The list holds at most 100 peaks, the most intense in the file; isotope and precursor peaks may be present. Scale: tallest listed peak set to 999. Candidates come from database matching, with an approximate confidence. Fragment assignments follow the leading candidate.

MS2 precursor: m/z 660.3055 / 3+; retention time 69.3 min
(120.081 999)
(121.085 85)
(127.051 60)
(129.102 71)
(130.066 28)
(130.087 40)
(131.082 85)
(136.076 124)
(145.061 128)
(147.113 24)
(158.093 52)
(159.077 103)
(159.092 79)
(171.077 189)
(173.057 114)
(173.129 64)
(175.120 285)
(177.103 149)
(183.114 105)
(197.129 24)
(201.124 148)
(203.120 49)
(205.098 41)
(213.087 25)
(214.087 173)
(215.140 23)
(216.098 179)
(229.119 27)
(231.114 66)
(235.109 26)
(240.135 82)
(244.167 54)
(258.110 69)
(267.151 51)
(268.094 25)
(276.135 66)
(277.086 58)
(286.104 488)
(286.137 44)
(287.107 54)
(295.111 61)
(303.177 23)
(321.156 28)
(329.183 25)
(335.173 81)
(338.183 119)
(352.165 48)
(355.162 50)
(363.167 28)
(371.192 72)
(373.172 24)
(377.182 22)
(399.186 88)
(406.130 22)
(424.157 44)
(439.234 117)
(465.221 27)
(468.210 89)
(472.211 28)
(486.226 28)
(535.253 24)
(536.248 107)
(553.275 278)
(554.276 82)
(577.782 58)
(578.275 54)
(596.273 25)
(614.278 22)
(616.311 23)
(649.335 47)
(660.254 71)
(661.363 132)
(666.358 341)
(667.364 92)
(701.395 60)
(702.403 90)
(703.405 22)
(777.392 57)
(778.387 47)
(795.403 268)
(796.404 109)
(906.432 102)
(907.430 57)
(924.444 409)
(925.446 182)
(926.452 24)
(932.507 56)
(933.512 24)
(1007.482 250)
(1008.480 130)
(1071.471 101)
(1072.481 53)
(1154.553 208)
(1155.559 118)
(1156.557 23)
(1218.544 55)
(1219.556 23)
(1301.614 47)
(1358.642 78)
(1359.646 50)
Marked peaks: y1 +R at 175.120, y2 +Y at 338.183, y3 +T at 439.234, y4 +N at 553.275, y5 +L at 666.358, y6 +E at 795.403, y7 +E at 924.444, y8 +M[+15.9949] at 1071.471, y8++ at 536.248, y9 +F at 1218.544, b2 +[+42.0106]-AG at 171.077, b3 +D at 286.104, b4 +L at 399.186, b5 +S at 486.226, b7 +AG at 614.278, y1-NH3 at 158.093, y2-NH3 at 321.156, y5-NH3 at 649.335, y6-H2O at 777.392, y7-H2O at 906.432, y8-CH4SO at 1007.482, y9-CH4SO at 1154.553, y10-CH4SO at 1301.614, y11-CH4SO at 1358.642, b3-H2O at 268.094, b5-H2O at 468.210, b7-H2O at 596.273, a3 at 258.110, a4 at 371.192, int(SA-CO) at 131.082, int(GD-CO) at 145.061, int(SA) at 159.077, int(GD) at 173.057, int(LS-CO) at 173.129, int(GF-CO) at 177.103, int(LS-H2O) at 183.114, int(LS) at 201.124, int(GF) at 205.098, int(NT) at 216.098, int(DL) at 229.119, int(AGF) at 276.135, int(M[+15.9949]E) at 277.086, int(FM[+15.9949]) at 295.111, int(LNT) at 329.183, int(GFF) at 352.165, int(SAGF) at 363.167, int(GDLS) at 373.172, int(M[+15.9949]EE) at 406.130, int(FM[+15.9949]E) at 424.157, imm F at 120.081, imm Y at 136.076, imm F isotope at 121.085, b3 isotope at 287.107, y4 isotope at 554.276, y5 isotope at 667.364, y6 isotope at 796.404, y7-H2O isotope at 907.430, y7 isotope at 925.446, y7 2nd isotope at 926.452, y8-CH4SO isotope at 1008.480, y8 isotope at 1072.481, y9-CH4SO isotope at 1155.559, y9-CH4SO 2nd isotope at 1156.557, y9 isotope at 1219.556, y11-CH4SO isotope at 1359.646
Top candidate: [+42.0106]-AGDLSAGFFM[+15.9949]EELNTYR
Conf.: firm, 99%
Mods: acetylation on the N-terminus and oxidation on M10
Elemental formula: C87H127N21O30S
Calculated monoisotopic mass: 1977.8778 Da
Precursor mass error: +8.5 ppm
Bond coverage: 14 of 16
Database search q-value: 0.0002
Observed mass: 1977.895 Da
Order not fixed by the main ion series: A1-G2, A6-G7

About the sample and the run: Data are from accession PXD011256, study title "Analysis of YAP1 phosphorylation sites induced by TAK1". Species sampled: Homo sapiens. Cleavage enzyme: trypsin. Fragmentation: HCD; instrument: LTQ Orbitrap Elite.